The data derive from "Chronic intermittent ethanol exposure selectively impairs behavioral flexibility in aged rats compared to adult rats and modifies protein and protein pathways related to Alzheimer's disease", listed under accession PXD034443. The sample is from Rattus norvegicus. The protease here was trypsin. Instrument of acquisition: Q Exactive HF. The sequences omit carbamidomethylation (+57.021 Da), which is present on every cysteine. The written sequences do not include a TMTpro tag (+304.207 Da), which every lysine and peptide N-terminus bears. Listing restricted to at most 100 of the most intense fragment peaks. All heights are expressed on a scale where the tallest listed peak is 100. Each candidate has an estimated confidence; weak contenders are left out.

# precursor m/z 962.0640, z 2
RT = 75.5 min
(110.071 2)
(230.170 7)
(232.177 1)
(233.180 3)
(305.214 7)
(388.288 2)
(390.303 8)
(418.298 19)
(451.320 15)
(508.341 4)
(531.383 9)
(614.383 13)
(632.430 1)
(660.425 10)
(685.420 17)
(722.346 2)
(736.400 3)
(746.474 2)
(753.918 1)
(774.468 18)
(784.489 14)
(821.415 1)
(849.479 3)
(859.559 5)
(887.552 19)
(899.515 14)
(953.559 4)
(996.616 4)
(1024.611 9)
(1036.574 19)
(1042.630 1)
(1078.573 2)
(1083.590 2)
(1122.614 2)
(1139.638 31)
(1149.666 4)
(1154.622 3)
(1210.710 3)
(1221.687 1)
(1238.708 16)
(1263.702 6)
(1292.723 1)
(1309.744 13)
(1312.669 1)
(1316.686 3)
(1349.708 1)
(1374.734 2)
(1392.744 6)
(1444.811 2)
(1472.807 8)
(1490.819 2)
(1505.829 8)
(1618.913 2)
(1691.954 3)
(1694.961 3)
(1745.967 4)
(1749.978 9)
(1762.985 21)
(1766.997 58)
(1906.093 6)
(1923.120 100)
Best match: IIENLHDVAYK - 99%
Formula: C76[13C]14H145N17[15N]4O24
Precursor mass error: +0.6 ppm
Backbone bonds with an ion: 10 of 10
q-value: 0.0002
Protein match: Cytochrome b-c1 complex subunit 2, mitochondrial (Uqcrc2, P32551)
Residues: 172-182
Organism: Rattus norvegicus
Measured neutral mass: 1922.113 Da
Annotation: 110.071 (immonium H), 305.214 (tag ion), 390.303 (a1), 418.298 (b1), 451.320 (y1), 531.383 (b2), 614.383 (y2), 632.430 (a3), 660.425 (b3), 685.420 (y3), 746.474 (a4), 774.468 (b4), 784.489 (y4), 859.559 (a5), 887.552 (b5), 899.515 (y5), 953.559 (precursor-NH3 2+), 996.616 (a6), 1024.611 (b6), 1036.574 (y6), 1122.614 (b7-NH3), 1139.638 (b7), 1149.666 (y7), 1210.710 (a8), 1221.687 (b8-NH3), 1238.708 (b8), 1263.702 (y8), 1292.723 (b9-NH3), 1309.744 (b9), 1374.734 (y9-H2O), 1392.744 (y9), 1444.811 (a10), 1472.807 (b10), 1505.829 (y10), 1923.120 (precursor)